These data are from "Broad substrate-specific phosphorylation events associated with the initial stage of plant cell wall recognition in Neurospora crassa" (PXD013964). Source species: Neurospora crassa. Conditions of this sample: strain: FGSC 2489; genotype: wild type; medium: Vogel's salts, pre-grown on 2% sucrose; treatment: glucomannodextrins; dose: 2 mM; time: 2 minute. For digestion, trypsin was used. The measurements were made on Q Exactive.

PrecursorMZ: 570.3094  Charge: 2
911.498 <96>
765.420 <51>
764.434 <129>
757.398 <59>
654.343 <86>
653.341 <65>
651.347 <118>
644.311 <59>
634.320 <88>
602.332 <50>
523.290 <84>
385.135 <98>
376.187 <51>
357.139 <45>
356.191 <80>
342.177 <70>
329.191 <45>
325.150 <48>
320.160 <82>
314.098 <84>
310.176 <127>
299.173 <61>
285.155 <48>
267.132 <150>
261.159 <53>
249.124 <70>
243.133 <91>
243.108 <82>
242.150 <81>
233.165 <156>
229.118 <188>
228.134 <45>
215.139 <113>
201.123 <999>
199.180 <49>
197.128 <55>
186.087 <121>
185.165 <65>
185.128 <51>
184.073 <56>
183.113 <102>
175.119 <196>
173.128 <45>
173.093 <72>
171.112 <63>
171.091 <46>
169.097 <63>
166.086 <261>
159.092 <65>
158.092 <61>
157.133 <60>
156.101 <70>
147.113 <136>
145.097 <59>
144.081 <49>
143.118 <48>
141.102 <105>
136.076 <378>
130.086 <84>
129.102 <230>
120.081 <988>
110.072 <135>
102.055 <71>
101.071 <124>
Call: DIFLQNVYK - secure
Elemental formula: C54H82N12O15
Calculated monoisotopic mass: 1138.6023 Da
Share of listed intensity explained: 57%
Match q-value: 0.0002
Protein: Nucleolar protein 9 (nop9, Q7S5H0)
Residues: 116-124
Organism: Neurospora crassa
Measured neutral mass: 1138.604 Da
Fragment matches:
911.498 <96> y7
765.420 <51> unknown
764.434 <129> y6
757.398 <59> unknown
654.343 <86> unknown
653.341 <65> unknown
651.347 <118> y5
644.311 <59> unknown
634.320 <88> y5-NH3
602.332 <50> unknown
523.290 <84> y4
385.135 <98> unknown
376.187 <51> b3
357.139 <45> unknown
356.191 <80> internal LQN
342.177 <70> internal QNV
329.191 <45> unknown
325.150 <48> unknown
320.160 <82> unknown
314.098 <84> unknown
310.176 <127> y2
299.173 <61> unknown
285.155 <48> unknown
267.132 <150> unknown
261.159 <53> internal IF
249.124 <70> unknown
243.133 <91> unknown
243.108 <82> internal QN
242.150 <81> internal LQ
233.165 <156> internal IF-CO
229.118 <188> b2
228.134 <45> unknown
215.139 <113> unknown
201.123 <999> a2
199.180 <49> unknown
197.128 <55> unknown
186.087 <121> unknown
185.165 <65> unknown
185.128 <51> unknown
184.073 <56> unknown
183.113 <102> unknown
175.119 <196> unknown
173.128 <45> unknown
173.093 <72> unknown
171.112 <63> unknown
171.091 <46> unknown
169.097 <63> unknown
166.086 <261> unknown
159.092 <65> unknown
158.092 <61> unknown
157.133 <60> unknown
156.101 <70> unknown
147.113 <136> y1
145.097 <59> unknown
144.081 <49> unknown
143.118 <48> unknown
141.102 <105> unknown
136.076 <378> Y immonium
130.086 <84> y1-NH3
129.102 <230> y1-H2O
120.081 <988> F immonium
110.072 <135> unknown
102.055 <71> unknown
101.071 <124> Q immonium